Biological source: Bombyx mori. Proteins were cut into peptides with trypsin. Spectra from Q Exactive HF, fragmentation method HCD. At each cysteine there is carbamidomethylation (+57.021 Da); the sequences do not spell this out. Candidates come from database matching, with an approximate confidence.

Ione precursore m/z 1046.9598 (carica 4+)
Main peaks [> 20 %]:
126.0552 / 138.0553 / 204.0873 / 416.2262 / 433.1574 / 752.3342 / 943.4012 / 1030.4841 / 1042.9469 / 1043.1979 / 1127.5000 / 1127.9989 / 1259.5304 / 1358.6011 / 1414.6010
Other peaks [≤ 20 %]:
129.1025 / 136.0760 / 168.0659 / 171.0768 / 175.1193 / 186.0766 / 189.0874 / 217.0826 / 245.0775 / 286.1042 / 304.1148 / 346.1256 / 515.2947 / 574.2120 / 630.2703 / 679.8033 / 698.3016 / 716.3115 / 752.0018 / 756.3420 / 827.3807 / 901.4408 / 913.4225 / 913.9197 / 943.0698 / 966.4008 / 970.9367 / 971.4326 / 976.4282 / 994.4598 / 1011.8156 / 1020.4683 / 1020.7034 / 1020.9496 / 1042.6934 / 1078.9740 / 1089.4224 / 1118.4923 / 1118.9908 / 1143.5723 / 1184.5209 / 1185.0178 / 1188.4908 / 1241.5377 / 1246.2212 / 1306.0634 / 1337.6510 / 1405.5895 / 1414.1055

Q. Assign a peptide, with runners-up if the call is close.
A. STDEPSVEDEVAVSEENNPSEDGSETNGHIEEEQVPSGR - near certain, 99%

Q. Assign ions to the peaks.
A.
y_21++ iso1 1127.9989
y_21++ 1127.5000
y_4 416.2262
precursor-NH3++++ iso2 1043.1979
y_26++ iso1 1414.6010
y_21+++ iso1 752.3342
b_13 1358.6011
y_26+++ iso1 943.4012
b_4 433.1574
y_9 1030.4841
precursor-NH3++++ iso1 1042.9469
b_12 1259.5304
b_11 1188.4908
y_17++ iso1 913.9197
int DE 245.0775
y_23++ 1241.5377
y_18++ iso1 971.4326
y_21+++ 752.0018
y_22++ iso1 1185.0178
b_10 1089.4224
int TD 217.0826
y_26++ 1414.1055
y_17++ 913.4225
precursor-NH3++++ 1042.6934
y_26+++ 943.0698
y_10 1143.5723
b_3 304.1148
b_2 189.0874
y_18++ 970.9367
y_21-NH3++ 1118.9908
b_3-H2O 286.1042
y_12 1337.6510
b_7 716.3115
y_1 175.1193
y_20++ 1078.9740
y_22++ 1184.5209
y_8 901.4408
b_2-H2O 171.0768
int TDE 346.1256
b_7-H2O 698.3016
y_5 515.2947
y_21-H2O++ 1118.4923
y_26-NH3++ 1405.5895
y_24++ 1306.0634

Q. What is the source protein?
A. DNA-(apurinic or apyrimidinic site) endonuclease (101739740, A0A8R1WKP2), residues 96 to 134.

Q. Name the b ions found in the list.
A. b2, b3, b4, b7, b10, b11, b12 and b13.

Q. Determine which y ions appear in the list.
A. y1, y4, y5, y8, y9, y10, y12, y17, y18, y20, y21, y22, y23, y24 and y26.

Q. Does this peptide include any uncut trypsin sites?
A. Missed cleavages: none.